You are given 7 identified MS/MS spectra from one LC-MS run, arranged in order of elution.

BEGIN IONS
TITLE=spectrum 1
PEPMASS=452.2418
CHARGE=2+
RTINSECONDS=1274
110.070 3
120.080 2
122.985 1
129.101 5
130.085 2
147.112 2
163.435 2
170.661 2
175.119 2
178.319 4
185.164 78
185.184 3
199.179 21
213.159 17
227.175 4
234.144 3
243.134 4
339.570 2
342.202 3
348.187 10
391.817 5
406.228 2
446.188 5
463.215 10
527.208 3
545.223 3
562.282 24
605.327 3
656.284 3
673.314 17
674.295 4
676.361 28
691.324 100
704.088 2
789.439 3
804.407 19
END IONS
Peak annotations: y1 +K 147.11; y2 +S 234.14; y3 +N 348.19; y4 +D 463.22; y5 +V 562.28; y6 +E 691.32; y7 +I 804.41; b2 +VI 213.16; b3 +E 342.20; y1-H2O 129.10; y1-NH3 130.09; y4-NH3 446.19; y6-H2O 673.31; y6-NH3 674.30; a2 185.16; IE internal 243.13
Interpretation: VIEVDNSK
Conf.: 99%
Probable co-eluting peptide: LIAAQTGTK, charge 2, m/z 451.77; its peaks: b2 227.18; y4 406.23; y6 605.33; y7 676.36; y8 789.44

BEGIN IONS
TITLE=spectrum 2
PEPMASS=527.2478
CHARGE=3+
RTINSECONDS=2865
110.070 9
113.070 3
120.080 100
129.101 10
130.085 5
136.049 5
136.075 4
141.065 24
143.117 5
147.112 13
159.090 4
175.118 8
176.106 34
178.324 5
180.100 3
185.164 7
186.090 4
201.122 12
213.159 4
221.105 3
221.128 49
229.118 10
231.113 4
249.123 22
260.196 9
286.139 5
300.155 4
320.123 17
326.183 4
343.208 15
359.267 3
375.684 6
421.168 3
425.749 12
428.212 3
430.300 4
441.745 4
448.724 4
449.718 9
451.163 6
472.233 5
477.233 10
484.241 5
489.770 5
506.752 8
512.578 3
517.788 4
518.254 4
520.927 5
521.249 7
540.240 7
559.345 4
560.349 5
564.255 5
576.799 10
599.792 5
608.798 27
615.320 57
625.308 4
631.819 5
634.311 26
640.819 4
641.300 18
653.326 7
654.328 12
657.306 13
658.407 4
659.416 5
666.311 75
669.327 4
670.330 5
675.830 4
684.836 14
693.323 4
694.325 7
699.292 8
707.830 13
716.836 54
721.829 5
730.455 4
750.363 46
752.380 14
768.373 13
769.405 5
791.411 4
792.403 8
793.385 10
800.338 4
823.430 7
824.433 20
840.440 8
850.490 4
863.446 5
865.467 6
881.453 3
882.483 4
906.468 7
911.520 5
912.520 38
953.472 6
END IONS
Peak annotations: y1 +R 175.12; y3 +PA 343.21; y6 +SGQ 615.32; y7 +H 752.38; y8 +L 865.47; y9²⁺ +M[+15.9949] 506.75; y11²⁺ +GF 608.80; y12²⁺ +D 666.31; y13²⁺ +T 716.84; b2 +FT 249.12; b4 +DG 421.17; y3-NH3 326.18; y11-CH4SO²⁺ 576.80; y11-H2O²⁺ 599.79; y12-CH4SO²⁺ 634.31; y12-H2O²⁺ 657.31; y13-CH4SO²⁺ 684.84; y13-H2O²⁺ 707.83; b2-H2O 231.11; a2 221.13; precursor-H2O³⁺ 521.25; DGF internal 320.12; immonium H 110.07; immonium F 120.08
Interpretation: FTDGFM[+15.9949]LHSGQPAR
Conf.: 99%

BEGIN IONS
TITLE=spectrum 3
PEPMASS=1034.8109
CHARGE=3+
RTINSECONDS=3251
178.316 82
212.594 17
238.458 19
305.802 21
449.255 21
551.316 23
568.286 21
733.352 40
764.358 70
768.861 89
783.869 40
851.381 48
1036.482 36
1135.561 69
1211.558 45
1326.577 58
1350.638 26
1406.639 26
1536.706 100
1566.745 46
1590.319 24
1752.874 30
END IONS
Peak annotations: y6 764.36; y7 +S 851.38; y11 1211.56; y12 +D 1326.58; y14 +PI 1536.71; y14²⁺ 768.86; b4 449.26; b10 1036.48; b11 +V 1135.56; b11²⁺ 568.29; b14 +SGA 1350.64; b15²⁺ +D 733.35; b16 +T 1566.75; b16²⁺ 783.87
Interpretation: TPLHPM[+15.9949]ASGQVSGADTPIDGTTTSPFEEDK
Conf.: 90%

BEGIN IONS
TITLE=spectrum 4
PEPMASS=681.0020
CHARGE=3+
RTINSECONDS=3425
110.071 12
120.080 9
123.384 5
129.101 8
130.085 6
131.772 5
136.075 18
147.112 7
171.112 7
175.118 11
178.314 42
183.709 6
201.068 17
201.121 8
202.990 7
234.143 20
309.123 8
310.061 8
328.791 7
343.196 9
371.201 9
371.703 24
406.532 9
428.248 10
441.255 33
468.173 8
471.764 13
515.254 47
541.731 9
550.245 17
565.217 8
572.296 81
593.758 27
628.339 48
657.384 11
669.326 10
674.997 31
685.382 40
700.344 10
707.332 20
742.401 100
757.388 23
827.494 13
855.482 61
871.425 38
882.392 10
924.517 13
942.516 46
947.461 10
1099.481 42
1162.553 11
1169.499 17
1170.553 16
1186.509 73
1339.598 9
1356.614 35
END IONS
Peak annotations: y1 +K 147.11; y2 +S 234.14; y3 +H 371.20; y5 +GS 515.25; y6 +L 628.34; y7 +E 757.39; y8 +N 871.43; y9 +C[+125.0477] 1099.48; y9²⁺ 550.25; y10 +S 1186.51; y10²⁺ 593.76; y12 +GL 1356.61; b4 441.26; b5 +M 572.30; b6 +I 685.38; b6²⁺ 343.20; b7 +G 742.40; b7²⁺ 371.70; b8 +L 855.48; b8²⁺ 428.25; b9 +S 942.52; b9²⁺ 471.76; b12²⁺ +C[+125.0477]NE 707.33; y1-H2O 129.10; y1-NH3 130.09; y9-NH3²⁺ 541.73; y10-NH3 1169.50; y12-NH3 1339.60; b9-H2O 924.52; a6 657.38; a8 827.49; precursor-H2O³⁺ 675.00; IG internal 171.11; LS internal 201.12; immonium H 110.07
Interpretation: RGVQMIGLSC[+125.0477]NELGSHSK
Conf.: 99%

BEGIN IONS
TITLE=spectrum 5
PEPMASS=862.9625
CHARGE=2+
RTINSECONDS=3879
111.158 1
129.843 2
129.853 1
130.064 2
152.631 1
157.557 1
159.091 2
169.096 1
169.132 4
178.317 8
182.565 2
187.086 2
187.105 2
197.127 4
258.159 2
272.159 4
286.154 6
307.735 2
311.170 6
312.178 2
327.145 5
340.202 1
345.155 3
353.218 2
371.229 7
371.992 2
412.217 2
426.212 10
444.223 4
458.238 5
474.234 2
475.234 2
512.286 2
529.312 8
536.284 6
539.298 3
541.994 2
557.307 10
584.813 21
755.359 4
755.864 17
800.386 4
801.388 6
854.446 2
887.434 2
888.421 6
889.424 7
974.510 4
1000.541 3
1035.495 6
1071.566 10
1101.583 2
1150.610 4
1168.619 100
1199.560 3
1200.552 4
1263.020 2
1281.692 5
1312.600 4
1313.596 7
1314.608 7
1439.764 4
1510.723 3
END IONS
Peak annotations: y10 974.51; y11 +P 1071.57; y11²⁺ 536.28; y12 +P 1168.62; y12²⁺ 584.81; y13 +L 1281.69; y15 +SA 1439.76; b2 +VW 286.15; b4 +SA 444.22; b5 +L 557.31; y12-H2O 1150.61; b4-H2O 426.21; b5-H2O 539.30; a2 258.16; a5 529.31; precursor-NH3²⁺ 854.45; PA internal 169.10; SAL internal 272.16; WSA-H2O internal 327.15; WSA internal 345.16; WSAL internal 458.24; immonium W 159.09
Interpretation: VWSALPPPASETGLTAK
Conf.: 90%

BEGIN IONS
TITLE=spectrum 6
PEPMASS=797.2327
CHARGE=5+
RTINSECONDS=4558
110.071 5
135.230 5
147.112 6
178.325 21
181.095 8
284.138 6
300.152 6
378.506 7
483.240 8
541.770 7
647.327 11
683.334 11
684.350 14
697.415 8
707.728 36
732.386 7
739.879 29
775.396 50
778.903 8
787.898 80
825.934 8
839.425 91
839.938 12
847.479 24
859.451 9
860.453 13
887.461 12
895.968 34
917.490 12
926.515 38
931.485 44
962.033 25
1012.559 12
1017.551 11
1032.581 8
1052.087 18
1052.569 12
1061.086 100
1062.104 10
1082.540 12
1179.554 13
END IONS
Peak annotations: y1 +K 147.11; y12²⁺ 697.42; y15²⁺ +TAQ 847.48; y17²⁺ +SA 926.52; y18²⁺ +A 962.03; y19²⁺ +T 1012.56; y20²⁺ +P 1061.09; y20³⁺ 707.73; b10 1082.54; b10²⁺ 541.77; b12²⁺ +PW 683.33; b13²⁺ +L 739.88; b14²⁺ +A 775.40; b15²⁺ +Q 839.43; b16²⁺ +L 895.97; b17²⁺ +A 931.49; b26³⁺ 887.46; y20-H2O²⁺ 1052.09; y20-NH3²⁺ 1052.57; PW internal 284.14; immonium H 110.07
Interpretation: RMTATEALAHPWLAQLAPTASATAQAQRPDLLPSLRK
Conf.: 90%

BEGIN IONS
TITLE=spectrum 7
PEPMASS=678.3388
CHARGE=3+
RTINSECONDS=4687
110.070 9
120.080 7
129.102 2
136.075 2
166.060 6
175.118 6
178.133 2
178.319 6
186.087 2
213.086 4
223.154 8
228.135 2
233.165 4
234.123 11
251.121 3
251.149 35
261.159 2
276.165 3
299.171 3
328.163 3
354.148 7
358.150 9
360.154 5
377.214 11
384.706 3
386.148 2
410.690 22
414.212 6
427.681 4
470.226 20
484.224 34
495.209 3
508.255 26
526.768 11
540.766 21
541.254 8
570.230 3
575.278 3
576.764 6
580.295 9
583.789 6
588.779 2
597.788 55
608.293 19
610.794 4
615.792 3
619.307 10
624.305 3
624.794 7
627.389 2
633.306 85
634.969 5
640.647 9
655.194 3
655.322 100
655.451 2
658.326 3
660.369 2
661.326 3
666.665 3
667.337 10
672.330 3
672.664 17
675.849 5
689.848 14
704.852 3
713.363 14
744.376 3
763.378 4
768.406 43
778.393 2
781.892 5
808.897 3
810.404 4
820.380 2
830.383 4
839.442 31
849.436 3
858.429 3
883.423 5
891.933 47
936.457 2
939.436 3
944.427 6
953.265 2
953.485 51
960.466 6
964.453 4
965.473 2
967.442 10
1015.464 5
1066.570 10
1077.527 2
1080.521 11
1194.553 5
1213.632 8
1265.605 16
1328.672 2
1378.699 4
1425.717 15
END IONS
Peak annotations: y1 +R 175.12; y2 +T 276.17; y3 +T 377.21; y4 +M 508.26; y5 +F 655.32; y5²⁺ 328.16; y6 +I 768.41; y6²⁺ 384.71; y7 +A 839.44; y8 +N 953.49; y9 +L 1066.57; y10 +F 1213.63; y11 +D 1328.67; y12 +P 1425.72; y12²⁺ 713.36; y13²⁺ +H 781.89; y14²⁺ +G 810.40; y15²⁺ +Y 891.93; y16²⁺ +H 960.47; y16³⁺ 640.65; b2 +LH 251.15; b3 +Y 414.21; b5 +GH 608.29; b7 +PD 820.38; b7²⁺ 410.69; b8 +F 967.44; b8²⁺ 484.22; b9 +L 1080.52; b9²⁺ 540.77; b10²⁺ +N 597.79; b11 +A 1265.61; b11²⁺ 633.31; b12 +I 1378.70; b12²⁺ 689.85; b13²⁺ +F 763.38; y8-NH3 936.46; y12-NH3²⁺ 704.85; y15-NH3²⁺ 883.42; b10-H2O²⁺ 588.78; b11-H2O²⁺ 624.31; b11-NH3²⁺ 624.79; a2 223.15; a5 580.30; precursor-H2O³⁺ 672.33; precursor-NH3³⁺ 672.66; NA internal 186.09; PD internal 213.09; LN internal 228.14; FL-CO internal 233.17; FL internal 261.16; LNA internal 299.17; HYG internal 358.15; PDF internal 360.15; HYGH internal 495.21; immonium H 110.07; immonium F 120.08; immonium Y 136.08
Interpretation: LHYGHPDFLNAIFMTTR
Conf.: 99%

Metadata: Species listed for the study: Yarrowia lipolytica and Rhodotorula toruloides. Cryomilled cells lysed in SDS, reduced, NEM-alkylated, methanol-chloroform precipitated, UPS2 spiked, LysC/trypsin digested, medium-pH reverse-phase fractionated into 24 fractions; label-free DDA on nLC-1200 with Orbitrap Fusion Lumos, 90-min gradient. Experimental condition: strain: IFO0880; material: cells; method: label-free data-dependent acquisition, Orbitrap Fusion Lumos. Protein cleavage by trypsin. Spectra were acquired by HCD fragmentation.